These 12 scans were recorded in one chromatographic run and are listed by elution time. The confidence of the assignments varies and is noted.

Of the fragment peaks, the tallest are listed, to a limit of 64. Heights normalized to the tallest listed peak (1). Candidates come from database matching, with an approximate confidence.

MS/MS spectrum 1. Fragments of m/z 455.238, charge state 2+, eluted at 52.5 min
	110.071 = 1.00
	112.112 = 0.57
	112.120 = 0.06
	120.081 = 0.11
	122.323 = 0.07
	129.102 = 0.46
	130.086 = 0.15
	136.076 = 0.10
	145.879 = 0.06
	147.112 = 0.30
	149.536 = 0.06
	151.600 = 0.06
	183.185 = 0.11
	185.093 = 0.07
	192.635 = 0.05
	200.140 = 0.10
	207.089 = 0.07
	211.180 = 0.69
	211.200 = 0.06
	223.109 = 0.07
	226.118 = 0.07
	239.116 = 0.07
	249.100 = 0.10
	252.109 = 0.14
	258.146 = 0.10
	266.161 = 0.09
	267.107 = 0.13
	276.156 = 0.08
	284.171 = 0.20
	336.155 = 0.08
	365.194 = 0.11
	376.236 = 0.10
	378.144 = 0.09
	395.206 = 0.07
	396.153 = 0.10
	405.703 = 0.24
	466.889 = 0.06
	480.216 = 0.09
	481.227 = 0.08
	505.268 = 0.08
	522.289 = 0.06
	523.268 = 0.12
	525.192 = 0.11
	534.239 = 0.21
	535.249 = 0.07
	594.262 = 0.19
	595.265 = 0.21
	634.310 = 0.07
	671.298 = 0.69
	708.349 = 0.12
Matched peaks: 110.071 imm. H, 129.102 y1-H2O, 130.086 y1-NH3, 147.112 y1, 211.180 a2, 239.116 internal HE-CO, 249.100 internal HE-H2O, 258.146 y2-H2O, 267.107 internal HE, 276.156 y2, 336.155 y5^2+, 376.236 b3, 396.153 internal HEE, 505.268 b4, 525.192 internal HEEE, 534.239 y4, 634.310 b5, 671.298 y5
Likeliest peptide: (+26)-VLHEEEK - 0.55

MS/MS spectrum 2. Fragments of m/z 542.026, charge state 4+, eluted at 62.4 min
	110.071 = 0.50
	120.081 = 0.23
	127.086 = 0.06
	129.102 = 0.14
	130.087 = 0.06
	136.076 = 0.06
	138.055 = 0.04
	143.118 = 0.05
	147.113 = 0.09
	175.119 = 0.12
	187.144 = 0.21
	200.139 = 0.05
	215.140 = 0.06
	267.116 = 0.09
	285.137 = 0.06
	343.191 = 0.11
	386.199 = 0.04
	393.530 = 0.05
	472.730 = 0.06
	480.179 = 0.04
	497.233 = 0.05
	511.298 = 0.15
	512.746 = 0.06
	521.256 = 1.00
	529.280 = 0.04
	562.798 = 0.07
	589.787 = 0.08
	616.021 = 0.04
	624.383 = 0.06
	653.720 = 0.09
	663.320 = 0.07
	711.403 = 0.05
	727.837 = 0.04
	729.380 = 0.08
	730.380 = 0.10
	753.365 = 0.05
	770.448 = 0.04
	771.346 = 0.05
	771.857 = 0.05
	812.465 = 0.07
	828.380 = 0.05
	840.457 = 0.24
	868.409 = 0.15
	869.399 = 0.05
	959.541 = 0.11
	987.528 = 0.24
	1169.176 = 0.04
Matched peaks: 110.071 imm. H, 120.081 imm. F, 175.119 y1, 285.137 internal FH, 343.191 y5^2+, 393.530 y10^3+, 472.730 y8^2+, 511.298 b4, 512.746 y9-NH3^2+, 521.256 y9^2+, 562.798 b9^2+, 589.787 y10^2+, 624.383 b5, 663.320 y11^2+, 727.837 y12^2+, 812.465 a7, 840.457 b7, 987.528 b8
Likeliest peptide: (cam)-RPSLLSEFHPGSDRPQER - 0.45

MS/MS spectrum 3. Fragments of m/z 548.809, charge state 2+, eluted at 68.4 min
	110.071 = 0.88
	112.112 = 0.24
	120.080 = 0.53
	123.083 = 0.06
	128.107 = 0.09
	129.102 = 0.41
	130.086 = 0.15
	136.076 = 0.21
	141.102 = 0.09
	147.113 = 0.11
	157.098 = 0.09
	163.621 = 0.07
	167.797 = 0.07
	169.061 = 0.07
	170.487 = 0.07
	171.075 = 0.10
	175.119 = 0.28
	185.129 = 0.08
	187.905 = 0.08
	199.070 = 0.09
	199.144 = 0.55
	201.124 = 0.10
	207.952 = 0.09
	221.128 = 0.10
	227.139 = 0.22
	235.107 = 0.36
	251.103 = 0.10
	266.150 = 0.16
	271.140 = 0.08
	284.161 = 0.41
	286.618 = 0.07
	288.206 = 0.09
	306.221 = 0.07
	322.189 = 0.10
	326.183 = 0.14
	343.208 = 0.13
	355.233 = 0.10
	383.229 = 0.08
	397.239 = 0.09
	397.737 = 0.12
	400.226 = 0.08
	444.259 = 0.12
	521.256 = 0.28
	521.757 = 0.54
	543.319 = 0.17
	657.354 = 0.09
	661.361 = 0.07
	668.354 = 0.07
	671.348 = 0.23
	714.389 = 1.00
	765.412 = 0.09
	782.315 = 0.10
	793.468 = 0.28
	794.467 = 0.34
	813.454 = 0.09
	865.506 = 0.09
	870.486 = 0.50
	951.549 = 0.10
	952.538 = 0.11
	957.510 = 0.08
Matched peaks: 112.112 a1, 175.119 y1, 199.144 a2, 227.139 b2, 266.150 b3-H2O, 271.140 internal VGN, 284.161 b3, 326.183 y3-NH3, 343.208 y3, 355.233 a4, 383.229 b4, 444.259 y4, 543.319 y5, 714.389 y7, 813.454 y8, 870.486 y9, 957.510 y10
Likeliest peptide: (+26)-ISGVGNVTPAR - 0.85
Bond coverage: 8 of 10 | Organism: Mus musculus

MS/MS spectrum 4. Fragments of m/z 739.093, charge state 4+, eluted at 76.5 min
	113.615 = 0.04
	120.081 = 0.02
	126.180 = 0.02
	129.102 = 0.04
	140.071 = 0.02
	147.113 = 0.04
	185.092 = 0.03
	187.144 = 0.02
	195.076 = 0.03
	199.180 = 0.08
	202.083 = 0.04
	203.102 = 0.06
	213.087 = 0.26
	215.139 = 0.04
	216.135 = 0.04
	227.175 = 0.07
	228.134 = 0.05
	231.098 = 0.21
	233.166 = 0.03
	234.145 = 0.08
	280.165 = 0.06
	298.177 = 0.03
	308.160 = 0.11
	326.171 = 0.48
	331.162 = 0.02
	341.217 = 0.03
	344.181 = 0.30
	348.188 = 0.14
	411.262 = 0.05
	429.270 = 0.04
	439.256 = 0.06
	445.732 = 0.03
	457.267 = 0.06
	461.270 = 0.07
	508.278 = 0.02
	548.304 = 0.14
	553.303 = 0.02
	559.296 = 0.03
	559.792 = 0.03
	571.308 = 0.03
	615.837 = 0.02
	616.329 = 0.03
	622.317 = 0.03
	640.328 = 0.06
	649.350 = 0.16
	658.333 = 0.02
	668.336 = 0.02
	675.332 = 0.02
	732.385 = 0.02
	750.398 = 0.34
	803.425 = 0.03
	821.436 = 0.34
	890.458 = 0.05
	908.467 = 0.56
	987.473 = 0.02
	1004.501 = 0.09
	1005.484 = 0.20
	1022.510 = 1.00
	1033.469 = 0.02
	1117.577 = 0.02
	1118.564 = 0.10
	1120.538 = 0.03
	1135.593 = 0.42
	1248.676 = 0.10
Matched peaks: 120.081 imm. F, 129.102 y1-H2O, 147.113 y1, 445.732 b8^2+, 559.792 b10^2+, 803.425 b7, 890.458 b8, 987.473 b9-H2O, 1005.484 b9, 1118.564 b10
Likeliest peptide: EMTSKLLSDLC(cam)GTVM(ox)STN(deam)DVEKSFDK picked at isotope +1 - 0.35

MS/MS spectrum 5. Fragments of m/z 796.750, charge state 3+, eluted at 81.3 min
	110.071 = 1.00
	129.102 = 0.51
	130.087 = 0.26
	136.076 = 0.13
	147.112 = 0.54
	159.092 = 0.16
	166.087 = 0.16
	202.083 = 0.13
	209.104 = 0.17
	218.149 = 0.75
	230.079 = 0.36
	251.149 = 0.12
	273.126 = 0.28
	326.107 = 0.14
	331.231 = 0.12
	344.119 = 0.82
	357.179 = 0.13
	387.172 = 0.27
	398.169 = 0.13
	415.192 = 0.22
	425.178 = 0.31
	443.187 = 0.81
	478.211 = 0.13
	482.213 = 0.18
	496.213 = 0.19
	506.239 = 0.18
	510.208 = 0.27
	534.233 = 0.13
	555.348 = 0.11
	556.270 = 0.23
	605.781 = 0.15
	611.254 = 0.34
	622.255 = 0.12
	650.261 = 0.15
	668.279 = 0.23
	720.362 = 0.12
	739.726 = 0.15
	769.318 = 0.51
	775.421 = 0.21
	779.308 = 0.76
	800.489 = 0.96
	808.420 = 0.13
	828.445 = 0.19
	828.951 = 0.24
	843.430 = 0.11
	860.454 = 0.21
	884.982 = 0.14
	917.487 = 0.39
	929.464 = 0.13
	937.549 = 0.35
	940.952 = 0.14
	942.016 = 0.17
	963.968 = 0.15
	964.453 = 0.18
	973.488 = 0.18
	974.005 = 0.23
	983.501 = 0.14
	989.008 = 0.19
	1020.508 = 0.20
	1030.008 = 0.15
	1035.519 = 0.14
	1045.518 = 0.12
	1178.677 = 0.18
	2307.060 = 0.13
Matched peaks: 110.071 imm. H, 129.102 y1-H2O, 130.087 y1-NH3, 147.112 y1, 202.083 a2, 218.149 y2, 230.079 b2, 251.149 internal LH, 326.107 b3-H2O, 331.231 y3, 344.119 b3, 357.179 internal PTAS, 415.192 a4, 425.178 b4-H2O, 443.187 b4, 556.270 b5, 605.781 b10^2+, 800.489 y8, 828.445 y15-CH4SO^2+, 828.951 y15-CH4SO^2+ isotope, 860.454 y15^2+, 929.464 b16^2+, 937.549 y9, 963.968 b17-H2O^2+, 964.453 b17-NH3^2+, 1020.508 b18-H2O^2+, 1178.677 y11
Likeliest peptide: (cam)-DGNVLLHEM(ox)QIQHPTASLIAK - 0.65; (cam)-DGNVLLHEM(ox)QIQHPTASIIAK - 0.05
I/L variants: identical fragment masses.

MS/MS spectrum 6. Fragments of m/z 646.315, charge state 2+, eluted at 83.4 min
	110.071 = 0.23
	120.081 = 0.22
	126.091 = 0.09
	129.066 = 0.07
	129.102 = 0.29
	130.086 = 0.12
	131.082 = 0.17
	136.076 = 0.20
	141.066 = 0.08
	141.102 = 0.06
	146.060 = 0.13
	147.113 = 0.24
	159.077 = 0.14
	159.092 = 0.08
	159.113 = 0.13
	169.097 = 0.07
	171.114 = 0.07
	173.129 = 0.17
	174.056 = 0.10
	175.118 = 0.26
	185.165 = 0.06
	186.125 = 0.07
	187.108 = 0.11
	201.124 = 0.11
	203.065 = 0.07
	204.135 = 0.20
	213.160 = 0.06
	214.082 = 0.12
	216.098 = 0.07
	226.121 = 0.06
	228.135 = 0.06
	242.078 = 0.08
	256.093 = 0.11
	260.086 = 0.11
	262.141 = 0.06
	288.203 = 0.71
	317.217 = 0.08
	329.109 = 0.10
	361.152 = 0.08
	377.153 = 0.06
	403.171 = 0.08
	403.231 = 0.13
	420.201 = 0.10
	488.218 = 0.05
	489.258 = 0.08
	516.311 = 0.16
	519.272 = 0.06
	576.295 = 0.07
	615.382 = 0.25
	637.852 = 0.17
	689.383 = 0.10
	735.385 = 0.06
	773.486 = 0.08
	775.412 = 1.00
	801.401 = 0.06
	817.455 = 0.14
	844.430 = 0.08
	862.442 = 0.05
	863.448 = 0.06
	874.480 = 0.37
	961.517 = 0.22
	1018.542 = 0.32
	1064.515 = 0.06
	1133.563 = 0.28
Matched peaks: 131.082 a2, 141.066 b2-H2O, 159.077 b2, 159.113 internal SV-CO, 169.097 internal SV-H2O, 175.118 y1, 185.165 internal VL-CO, 187.108 internal SV, 203.065 internal SD, 213.160 internal VL, 242.078 internal SDG-H2O, 256.093 b3-H2O, 260.086 internal SDG, 288.203 y2, 403.231 y3, 488.218 internal C(cam)VLD, 516.311 y4, 615.382 y5, 775.412 y6, 874.480 y7, 961.517 y8, 1018.542 y9, 1133.563 y10
Likeliest peptide: ASDGSVC(cam)VLDLR - 0.90
Bond coverage: 10 of 11 | Cleavage: one end was not made by the enzyme

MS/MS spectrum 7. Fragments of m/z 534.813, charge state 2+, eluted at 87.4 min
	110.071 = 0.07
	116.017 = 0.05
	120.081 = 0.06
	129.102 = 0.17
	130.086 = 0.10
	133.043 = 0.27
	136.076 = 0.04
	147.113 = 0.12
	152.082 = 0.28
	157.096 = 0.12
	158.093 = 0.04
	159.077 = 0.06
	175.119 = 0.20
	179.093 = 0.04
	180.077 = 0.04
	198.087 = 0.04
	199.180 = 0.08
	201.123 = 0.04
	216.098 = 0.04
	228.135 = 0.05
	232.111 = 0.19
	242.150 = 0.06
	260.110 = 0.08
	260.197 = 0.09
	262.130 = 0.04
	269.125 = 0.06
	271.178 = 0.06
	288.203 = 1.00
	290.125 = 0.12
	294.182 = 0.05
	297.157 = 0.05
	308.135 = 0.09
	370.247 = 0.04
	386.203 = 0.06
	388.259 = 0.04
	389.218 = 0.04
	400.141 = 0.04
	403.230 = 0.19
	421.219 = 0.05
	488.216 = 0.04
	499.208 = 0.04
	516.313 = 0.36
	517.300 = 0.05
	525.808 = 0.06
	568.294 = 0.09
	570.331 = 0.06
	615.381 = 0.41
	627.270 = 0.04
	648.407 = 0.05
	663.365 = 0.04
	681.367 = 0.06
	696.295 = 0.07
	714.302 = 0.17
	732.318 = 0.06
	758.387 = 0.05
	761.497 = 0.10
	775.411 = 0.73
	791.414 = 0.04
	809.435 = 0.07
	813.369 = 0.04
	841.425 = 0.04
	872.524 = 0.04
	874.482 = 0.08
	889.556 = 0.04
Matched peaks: 110.071 imm. H, 120.081 imm. F, 129.102 y1-H2O, 130.086 y1-NH3, 147.113 y1, 152.082 a1, 180.077 b1, 260.197 y2, 290.125 b2-H2O, 308.135 b2, 370.247 y3-H2O, 388.259 y3, 389.218 internal QLF, 421.219 b3, 525.808 prec-H2O^2+, 568.294 b4, 648.407 y5, 663.365 b5-H2O, 681.367 b5, 761.497 y6, 791.414 b6-H2O, 809.435 b6, 872.524 y7-NH3, 889.556 y7
Likeliest peptide: (ac)-HQLFLQLK - 0.90
Bond coverage: 7 of 7 | Organism: Mus musculus

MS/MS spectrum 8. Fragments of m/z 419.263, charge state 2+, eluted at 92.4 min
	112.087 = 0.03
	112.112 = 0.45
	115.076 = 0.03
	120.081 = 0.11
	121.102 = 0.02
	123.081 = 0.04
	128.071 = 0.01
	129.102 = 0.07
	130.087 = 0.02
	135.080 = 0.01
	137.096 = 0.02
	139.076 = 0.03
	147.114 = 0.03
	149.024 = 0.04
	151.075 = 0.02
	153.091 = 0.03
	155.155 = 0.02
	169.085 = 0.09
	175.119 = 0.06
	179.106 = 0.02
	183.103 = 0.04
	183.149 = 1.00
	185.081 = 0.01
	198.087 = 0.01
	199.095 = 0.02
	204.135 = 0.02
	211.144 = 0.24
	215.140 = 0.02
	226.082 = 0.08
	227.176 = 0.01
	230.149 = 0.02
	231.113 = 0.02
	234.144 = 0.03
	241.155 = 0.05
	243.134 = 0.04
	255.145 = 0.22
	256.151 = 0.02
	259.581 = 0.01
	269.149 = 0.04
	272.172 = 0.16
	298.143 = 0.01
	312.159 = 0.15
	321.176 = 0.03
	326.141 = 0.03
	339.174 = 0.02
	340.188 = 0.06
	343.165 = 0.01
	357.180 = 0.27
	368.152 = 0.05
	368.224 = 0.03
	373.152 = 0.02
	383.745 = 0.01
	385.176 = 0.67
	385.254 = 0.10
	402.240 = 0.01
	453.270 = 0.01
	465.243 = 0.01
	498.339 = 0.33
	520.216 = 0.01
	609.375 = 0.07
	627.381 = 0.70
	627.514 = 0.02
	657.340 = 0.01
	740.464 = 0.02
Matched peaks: 112.087 imm. R-NH3, 175.119 y1, 183.149 a2, 211.144 b2, 215.140 internal LE-CO, 227.176 internal II, 243.134 internal LE, 255.145 y2-NH3, 272.172 y2, 340.188 b3, 385.254 y3, 453.270 b4, 498.339 y4, 609.375 y5-H2O, 627.381 y5, 740.464 y6
Likeliest peptide: (+26)-ALEIIPR - 0.85
Bond coverage: 6 of 6 | Organism: Mus musculus

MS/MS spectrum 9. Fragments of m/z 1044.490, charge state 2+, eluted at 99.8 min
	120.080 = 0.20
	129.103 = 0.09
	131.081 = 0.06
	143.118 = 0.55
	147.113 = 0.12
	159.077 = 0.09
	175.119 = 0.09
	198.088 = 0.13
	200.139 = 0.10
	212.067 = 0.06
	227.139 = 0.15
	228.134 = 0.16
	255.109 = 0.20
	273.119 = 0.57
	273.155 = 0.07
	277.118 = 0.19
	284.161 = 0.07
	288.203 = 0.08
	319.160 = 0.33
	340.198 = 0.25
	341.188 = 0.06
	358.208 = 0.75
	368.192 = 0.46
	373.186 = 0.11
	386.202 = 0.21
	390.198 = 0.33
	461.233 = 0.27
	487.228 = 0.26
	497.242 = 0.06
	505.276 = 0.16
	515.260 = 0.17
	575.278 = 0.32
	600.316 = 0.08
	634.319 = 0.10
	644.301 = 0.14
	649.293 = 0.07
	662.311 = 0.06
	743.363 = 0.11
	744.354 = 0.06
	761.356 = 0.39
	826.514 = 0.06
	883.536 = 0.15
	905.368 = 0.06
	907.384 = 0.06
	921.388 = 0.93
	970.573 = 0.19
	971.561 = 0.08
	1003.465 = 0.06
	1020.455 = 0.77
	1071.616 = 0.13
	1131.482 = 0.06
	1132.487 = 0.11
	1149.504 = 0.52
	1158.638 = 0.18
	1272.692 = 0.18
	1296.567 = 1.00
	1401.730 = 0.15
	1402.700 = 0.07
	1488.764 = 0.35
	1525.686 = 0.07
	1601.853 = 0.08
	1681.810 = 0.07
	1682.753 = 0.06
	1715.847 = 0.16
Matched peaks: 120.080 imm. F, 129.103 y1-H2O, 131.081 internal GT-CO, 147.113 y1, 159.077 internal GT, 228.134 internal GGI, 273.119 internal GTGG, 277.118 internal FE, 319.160 y3, 390.198 y4, 461.233 y5, 575.278 y6, 761.356 y7, 921.388 y8, 1020.455 y9, 1131.482 y10-H2O, 1149.504 y10, 1296.567 y11
Likeliest peptide: SYRGTGGIFEVC(cam)WNAAGDK - 0.90
Bond coverage: 10 of 18 | Organism: Mus musculus | Cleavage: one end was not made by the enzyme

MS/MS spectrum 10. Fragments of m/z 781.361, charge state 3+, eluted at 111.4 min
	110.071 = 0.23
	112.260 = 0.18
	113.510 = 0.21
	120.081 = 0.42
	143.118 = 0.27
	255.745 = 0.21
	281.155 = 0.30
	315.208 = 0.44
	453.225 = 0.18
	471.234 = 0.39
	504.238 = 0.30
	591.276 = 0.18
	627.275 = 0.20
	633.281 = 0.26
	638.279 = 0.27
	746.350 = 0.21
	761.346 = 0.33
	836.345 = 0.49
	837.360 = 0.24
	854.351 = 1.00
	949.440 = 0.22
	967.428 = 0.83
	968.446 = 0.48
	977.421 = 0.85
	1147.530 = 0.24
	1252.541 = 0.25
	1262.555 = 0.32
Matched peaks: 110.071 imm. H, 504.238 y4, 633.281 y5, 638.279 b5, 761.346 y6, 836.345 b7-H2O, 854.351 b7, 949.440 b8-H2O, 967.428 b8, 968.446 b17-NH3^2+, 977.421 y8, 1147.530 y10, 1262.555 y11
Likeliest peptide: (ac)-SEHEISEIIDGLSEQENNEK - 0.25

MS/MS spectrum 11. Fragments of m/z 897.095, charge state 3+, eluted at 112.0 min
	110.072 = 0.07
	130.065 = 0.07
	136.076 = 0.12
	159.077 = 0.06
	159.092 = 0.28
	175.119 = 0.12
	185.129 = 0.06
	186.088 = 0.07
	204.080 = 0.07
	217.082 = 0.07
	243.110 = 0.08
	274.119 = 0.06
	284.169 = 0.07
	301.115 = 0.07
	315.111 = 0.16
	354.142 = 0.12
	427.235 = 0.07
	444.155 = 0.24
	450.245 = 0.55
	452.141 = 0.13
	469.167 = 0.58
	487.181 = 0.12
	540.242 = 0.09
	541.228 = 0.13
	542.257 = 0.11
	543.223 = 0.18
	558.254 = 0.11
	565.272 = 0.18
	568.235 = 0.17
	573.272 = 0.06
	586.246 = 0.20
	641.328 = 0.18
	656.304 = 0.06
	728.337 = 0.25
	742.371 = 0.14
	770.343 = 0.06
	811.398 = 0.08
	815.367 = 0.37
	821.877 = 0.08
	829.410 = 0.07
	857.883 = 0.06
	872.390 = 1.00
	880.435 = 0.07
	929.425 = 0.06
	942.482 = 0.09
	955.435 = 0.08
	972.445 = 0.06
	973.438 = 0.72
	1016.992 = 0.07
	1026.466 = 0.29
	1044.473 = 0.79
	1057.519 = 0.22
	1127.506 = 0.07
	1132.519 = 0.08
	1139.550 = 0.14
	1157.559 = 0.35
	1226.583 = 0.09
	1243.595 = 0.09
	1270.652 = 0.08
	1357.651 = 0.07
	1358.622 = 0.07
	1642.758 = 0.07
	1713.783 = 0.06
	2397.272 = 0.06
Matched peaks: 136.076 imm. Y, 159.077 internal GT, 159.092 imm. W, 175.119 y1, 185.129 internal LA, 450.245 y4, 565.272 y5, 728.337 y6, 815.367 y7, 872.390 y8, 955.435 y9-H2O, 973.438 y9, 1026.466 y10-H2O, 1044.473 y10, 1139.550 y11-H2O, 1157.559 y11, 1270.652 y12
Likeliest peptide: KDVTSLDWNSDGTLLATGSYDGFAR - 0.90
Bond coverage: 10 of 24 | Organism: Mus musculus | Cleavage: one end was not made by the enzyme

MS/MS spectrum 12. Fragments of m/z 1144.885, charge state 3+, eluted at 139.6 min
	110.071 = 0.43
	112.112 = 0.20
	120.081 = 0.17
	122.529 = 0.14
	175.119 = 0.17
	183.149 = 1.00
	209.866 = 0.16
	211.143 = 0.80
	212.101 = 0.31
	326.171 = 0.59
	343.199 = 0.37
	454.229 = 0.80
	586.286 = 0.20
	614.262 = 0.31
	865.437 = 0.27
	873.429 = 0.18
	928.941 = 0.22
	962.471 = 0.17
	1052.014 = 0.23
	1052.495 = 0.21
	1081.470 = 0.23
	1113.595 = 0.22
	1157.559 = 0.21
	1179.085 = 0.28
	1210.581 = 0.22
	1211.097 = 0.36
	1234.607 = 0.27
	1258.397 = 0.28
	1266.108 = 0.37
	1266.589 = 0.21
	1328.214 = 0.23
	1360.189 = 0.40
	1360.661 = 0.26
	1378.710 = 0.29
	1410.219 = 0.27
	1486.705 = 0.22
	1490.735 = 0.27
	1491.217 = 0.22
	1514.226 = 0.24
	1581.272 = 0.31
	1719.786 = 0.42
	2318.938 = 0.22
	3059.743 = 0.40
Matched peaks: 110.071 imm. H, 112.112 a1, 120.081 imm. F, 175.119 y1, 183.149 a2, 211.143 b2, 326.171 b3, 454.229 b4, 614.262 b5, 865.437 y7, 928.941 y18^2+, 1052.014 y20^2+, 1052.495 b10-H2O, 1210.581 y23^2+, 1266.108 y24-NH3^2+, 1410.219 y27^2+, 1719.786 y17
Likeliest peptide: (+26)-LADQC(cam)TGLQGFLVFHSFGGGTGSGFTSLLM(ox)ER - 0.40

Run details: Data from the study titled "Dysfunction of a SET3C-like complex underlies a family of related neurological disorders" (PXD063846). The sample is from Mus musculus. Experimental condition: strain: Flp-In T-REx 293; material: cells; genotype: TBLR1 knockout; treatment: bait: wild-type TBLR1-mCherry. The peptides come from proteins digested with trypsin. Fragmented using HCD.